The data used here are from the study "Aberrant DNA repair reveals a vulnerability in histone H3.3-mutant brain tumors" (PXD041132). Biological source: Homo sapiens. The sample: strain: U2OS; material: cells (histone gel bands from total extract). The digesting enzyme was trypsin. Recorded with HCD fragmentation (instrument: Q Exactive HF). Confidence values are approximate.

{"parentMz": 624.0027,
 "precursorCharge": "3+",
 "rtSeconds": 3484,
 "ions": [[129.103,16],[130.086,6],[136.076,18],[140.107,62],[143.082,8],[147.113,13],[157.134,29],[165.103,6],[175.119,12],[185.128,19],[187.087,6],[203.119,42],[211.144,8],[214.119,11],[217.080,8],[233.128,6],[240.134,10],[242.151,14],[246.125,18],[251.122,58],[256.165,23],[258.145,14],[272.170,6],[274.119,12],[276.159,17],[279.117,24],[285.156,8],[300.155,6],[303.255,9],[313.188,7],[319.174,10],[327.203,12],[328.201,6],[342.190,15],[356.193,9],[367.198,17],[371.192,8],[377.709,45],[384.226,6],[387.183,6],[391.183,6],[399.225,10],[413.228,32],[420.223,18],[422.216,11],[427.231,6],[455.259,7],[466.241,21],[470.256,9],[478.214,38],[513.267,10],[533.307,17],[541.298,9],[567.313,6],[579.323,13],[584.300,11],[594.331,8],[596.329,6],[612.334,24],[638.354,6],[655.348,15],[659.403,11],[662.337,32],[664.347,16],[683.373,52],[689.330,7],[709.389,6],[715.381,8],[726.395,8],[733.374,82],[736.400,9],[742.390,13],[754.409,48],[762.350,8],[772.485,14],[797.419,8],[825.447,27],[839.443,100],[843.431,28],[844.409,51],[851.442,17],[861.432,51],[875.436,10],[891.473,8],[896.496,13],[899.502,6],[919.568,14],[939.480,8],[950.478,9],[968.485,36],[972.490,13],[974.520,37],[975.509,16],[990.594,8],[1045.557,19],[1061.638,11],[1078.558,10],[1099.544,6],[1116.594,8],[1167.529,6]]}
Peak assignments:
147.11,y1
276.16,y2
391.18,y3
478.21,y4
662.34,y5
733.37,y6
861.43,y7
974.52,y8
1045.56,y9
1116.59,y10
736.40,y15++
399.23,b3
470.26,b4
541.30,b5
612.33,b6
683.37,b7
342.19,b7++
754.41,b8
377.71,b8++
825.45,b9
413.23,b9++
896.50,b10
129.10,y1-H2O
130.09,y1-NH3
258.15,y2-H2O
187.09,y3-H2O++
843.43,y7-H2O
844.41,y7-NH3
422.22,y7-H2O++
594.33,b6-H2O
596.33,b13-NH3++
143.08,int. AA
157.13,int. AL-CO
185.13,int. AL
214.12,int. AAA
242.15,int. LQ
256.17,int. K[Propionyl]A
285.16,int. AAAA
300.16,int. DK[Propionyl]
313.19,int. ALQ
327.20,int. K[Propionyl]AA
371.19,int. DK[Propionyl]A
384.23,int. QAK[Propionyl]
Proposed sequence: VDK[Propionyl]AAAAAAALQAK[Propionyl]SDEK
How sure: 60%
Precursor neutral mass: 1868.986 Da